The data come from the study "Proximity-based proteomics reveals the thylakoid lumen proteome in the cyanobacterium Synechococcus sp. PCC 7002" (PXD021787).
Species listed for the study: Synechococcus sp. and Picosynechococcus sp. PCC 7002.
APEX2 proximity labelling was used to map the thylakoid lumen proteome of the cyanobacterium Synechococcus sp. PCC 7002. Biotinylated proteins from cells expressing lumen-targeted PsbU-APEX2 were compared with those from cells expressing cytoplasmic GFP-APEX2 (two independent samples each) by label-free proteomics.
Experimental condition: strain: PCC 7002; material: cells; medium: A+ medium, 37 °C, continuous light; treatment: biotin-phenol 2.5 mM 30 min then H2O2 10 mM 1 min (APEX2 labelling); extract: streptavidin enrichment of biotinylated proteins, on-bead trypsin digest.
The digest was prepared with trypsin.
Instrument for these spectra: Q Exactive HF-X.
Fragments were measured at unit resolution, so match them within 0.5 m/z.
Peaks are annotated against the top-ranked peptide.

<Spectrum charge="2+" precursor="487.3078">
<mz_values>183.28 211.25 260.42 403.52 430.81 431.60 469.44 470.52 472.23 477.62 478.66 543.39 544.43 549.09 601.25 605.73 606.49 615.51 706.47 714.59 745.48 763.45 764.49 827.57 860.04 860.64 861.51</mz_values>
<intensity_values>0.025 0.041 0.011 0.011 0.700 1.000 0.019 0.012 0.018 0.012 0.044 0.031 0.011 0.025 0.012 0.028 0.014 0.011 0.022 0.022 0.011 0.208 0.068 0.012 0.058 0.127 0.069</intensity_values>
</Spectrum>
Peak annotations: y5 = 543.39, y6 = 706.47, y7 = 763.45, y8 = 860.64, y8(2+) = 430.81, b2 = 211.25, b7 = 714.59, b8 = 827.57, a2 = 183.28, p-H2O(2+) = 478.66, y7 M+1 = 764.49, y8 M+1 = 861.51
Leading candidate: IPGYLAVLK
Chance of being right: 99%
PTMs: none | Molecular formula: C48H80N10O11 | Calculated mass: 972.6008 Da | Precursor error: +0.2 ppm | Bonds covered: 6 of 8 | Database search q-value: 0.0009 | Source protein: Small ribosomal subunit protein uS9 (rpsI, B1XJI0) | Position in protein: 48-56 | Order not fixed by the main ion series: L5-V7